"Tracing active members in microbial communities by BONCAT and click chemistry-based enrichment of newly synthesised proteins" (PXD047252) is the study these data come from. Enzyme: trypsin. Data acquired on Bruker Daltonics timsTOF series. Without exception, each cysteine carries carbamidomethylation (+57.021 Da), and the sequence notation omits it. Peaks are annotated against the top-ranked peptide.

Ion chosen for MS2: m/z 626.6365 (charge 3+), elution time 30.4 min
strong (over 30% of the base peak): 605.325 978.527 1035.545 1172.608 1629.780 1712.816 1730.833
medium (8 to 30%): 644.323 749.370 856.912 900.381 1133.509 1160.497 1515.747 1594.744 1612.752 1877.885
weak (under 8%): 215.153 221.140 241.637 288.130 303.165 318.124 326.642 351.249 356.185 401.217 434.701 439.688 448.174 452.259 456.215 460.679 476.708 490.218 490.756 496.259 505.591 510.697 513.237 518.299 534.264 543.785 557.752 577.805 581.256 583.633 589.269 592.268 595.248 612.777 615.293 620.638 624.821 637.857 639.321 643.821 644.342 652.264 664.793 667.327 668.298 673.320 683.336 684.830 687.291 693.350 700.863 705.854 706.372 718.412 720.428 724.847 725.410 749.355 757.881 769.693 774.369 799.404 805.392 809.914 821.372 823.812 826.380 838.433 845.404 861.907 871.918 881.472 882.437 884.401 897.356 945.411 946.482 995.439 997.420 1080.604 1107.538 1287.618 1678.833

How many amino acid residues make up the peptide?
16 residues.

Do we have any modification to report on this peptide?
No.

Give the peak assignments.
303.165  y5(2+)
490.218  b9-H2O(2+)
518.299  y4
577.805  y10-H2O(2+)
605.325  y5
620.638  parent-H2O(3+)
644.323  y11(2+)
700.863  y12(2+)
718.412  y6
749.370  y13-H2O(2+)
856.912  y15-H2O(2+)
881.472  y7
900.381  b8
978.527  y8
997.420  b9
1035.545  y9
1160.497  b10
1172.608  y10
1287.618  y11
1515.747  y13
1612.752  y14-NH3
1629.780  y14
1712.816  y15-H2O
1730.833  y15

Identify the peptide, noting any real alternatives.
FTNDLDHGPYISETLR
Match confidence: 99%
Other possibilities: -

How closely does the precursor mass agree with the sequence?
Error -4.2 ppm vs. calculated m/z 626.6391.

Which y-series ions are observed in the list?
y4, y5, y6, y7, y8, y9, y10, y11, y12, y13, y14 and y15.